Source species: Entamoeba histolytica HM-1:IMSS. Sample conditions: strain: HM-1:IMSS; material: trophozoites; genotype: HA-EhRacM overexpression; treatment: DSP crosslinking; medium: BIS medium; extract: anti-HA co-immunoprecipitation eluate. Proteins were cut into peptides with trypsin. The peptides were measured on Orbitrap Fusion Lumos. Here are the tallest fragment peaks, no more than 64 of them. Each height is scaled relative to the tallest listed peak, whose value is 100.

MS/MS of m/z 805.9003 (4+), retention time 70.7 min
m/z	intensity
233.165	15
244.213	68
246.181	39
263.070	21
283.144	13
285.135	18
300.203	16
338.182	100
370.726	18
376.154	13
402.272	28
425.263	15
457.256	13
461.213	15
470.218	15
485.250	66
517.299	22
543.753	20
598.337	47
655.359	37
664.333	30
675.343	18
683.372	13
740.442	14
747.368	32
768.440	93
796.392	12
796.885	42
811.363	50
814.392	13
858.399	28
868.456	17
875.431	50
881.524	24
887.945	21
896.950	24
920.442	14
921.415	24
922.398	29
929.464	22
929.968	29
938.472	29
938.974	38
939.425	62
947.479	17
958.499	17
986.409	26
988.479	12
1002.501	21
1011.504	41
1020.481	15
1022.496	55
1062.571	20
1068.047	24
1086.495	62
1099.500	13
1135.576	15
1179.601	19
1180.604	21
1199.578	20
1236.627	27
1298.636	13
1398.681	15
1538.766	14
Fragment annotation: y2 +VK at 246.181; y4 +GV at 402.272; y5 +D at 517.299; y6 +M[Oxidation] at 664.333; y7 +M[Oxidation] at 811.363; y8 +Q at 939.425; y8^2 at 470.218; y9 +F at 1086.495; y9^2 at 543.753; y10 +L at 1199.578; b3 +TVH at 338.182; b4 +F at 485.250; b5 +I at 598.337; b6 +G at 655.359; b7 +L at 768.440; b8 +L at 881.524; b17^2 at 896.950; b18^2 +T at 947.479; b19^2 +Q at 1011.504; b20^2 +L at 1068.047; y7-CH4SO at 747.368; y8-CH4SO at 875.431; y8-H2O at 921.415; y8-NH3 at 922.398; y8-H2O^2 at 461.213; y9-CH4SO at 1022.496; y10-CH4SO at 1135.576; b12-H2O at 1236.627; b17-H2O^2 at 887.945; b18-H2O^2 at 938.472; b19-H2O^2 at 1002.501; a4 at 457.256; a7 at 740.442; int(M[Oxidation]D) at 263.070; int(HF) at 285.135; b18-H2O^2+i at 938.974
Best match: TVHFIGLLSDGNVHSNTTQLFQM[Oxidation]M[Oxidation]DGVVK
Est. probability: 0.99
Could also be: none close
PTMs: oxidation on M23 and oxidation on M24
Formula: C140H222N38O45S2
Monoisotopic mass: 3219.5693 Da
Error: +0.9 ppm
Bond coverage: 16 of 28
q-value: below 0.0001
Precursor neutral mass: 3219.572 Da
Order taken from the database: T1-H3, S9-T17, G26-V27, V28-K29